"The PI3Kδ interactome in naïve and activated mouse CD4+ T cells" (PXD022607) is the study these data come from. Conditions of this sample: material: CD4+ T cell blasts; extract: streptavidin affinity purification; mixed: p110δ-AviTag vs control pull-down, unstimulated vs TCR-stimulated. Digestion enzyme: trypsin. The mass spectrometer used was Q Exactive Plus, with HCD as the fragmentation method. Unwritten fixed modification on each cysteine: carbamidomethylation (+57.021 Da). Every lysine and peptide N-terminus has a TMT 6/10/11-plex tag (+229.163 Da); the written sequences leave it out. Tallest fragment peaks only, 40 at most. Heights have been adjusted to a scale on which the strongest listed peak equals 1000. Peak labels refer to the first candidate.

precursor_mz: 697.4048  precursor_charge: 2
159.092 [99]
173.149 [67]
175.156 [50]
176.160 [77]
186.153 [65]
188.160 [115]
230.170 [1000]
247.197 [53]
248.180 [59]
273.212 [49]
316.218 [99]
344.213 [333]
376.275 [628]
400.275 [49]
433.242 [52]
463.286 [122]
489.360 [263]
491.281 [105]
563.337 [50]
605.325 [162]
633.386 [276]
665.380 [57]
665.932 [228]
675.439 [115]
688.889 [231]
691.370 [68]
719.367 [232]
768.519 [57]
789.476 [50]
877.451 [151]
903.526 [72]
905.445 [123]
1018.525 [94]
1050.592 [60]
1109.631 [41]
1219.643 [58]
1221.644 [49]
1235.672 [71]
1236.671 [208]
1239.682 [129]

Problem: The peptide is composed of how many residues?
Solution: 7 residues long.

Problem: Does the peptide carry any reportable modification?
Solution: No, none.

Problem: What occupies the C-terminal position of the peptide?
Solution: It is lysine (K).

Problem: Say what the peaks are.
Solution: 159.092 W immonium, 230.170 cleaved tag, 316.218 a1, 344.213 b1, 376.275 y1, 463.286 a2, 489.360 y2, 491.281 b2, 605.325 b3, 675.439 y3, 688.889 p-NH3²⁺, 691.370 a4, 719.367 b4, 789.476 y4, 877.451 a5, 903.526 y5, 905.445 b5, 1018.525 b6, 1050.592 y6

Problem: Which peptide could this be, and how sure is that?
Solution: NFNNWIK, good, 90%